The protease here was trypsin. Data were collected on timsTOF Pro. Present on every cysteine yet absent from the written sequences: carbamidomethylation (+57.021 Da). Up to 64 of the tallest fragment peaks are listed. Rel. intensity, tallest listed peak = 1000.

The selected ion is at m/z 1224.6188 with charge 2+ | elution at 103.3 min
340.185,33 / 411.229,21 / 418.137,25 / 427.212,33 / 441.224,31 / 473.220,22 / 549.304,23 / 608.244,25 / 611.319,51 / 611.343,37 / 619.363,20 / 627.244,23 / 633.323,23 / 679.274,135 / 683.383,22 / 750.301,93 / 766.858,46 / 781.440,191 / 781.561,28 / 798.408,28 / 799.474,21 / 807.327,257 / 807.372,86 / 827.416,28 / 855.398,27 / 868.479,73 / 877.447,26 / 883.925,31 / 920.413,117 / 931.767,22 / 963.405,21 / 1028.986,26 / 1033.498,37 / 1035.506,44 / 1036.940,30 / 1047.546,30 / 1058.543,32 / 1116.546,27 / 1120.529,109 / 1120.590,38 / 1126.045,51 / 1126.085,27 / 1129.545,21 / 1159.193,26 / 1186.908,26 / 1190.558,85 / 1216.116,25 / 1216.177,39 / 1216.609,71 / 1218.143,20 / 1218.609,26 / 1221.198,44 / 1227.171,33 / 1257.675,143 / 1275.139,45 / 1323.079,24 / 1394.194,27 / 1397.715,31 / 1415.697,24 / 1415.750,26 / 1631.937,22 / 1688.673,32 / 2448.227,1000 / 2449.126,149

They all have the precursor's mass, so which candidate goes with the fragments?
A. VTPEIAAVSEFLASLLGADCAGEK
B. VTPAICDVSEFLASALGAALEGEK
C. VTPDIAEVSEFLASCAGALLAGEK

A.

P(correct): 0.99
Marked peaks:
ion	m/z
int. PEI	340.185
int. ADCA	418.137
b4	427.212
b6	611.343
y6	679.274
y7	750.301
b8	781.440
y8	807.327
b9	868.479
y17++	883.925
y9	920.413
y10	1033.498
y11	1120.529
parent-NH3++	1216.116
b12	1257.675
b14-H2O	1397.715
b14	1415.750
parent	2448.227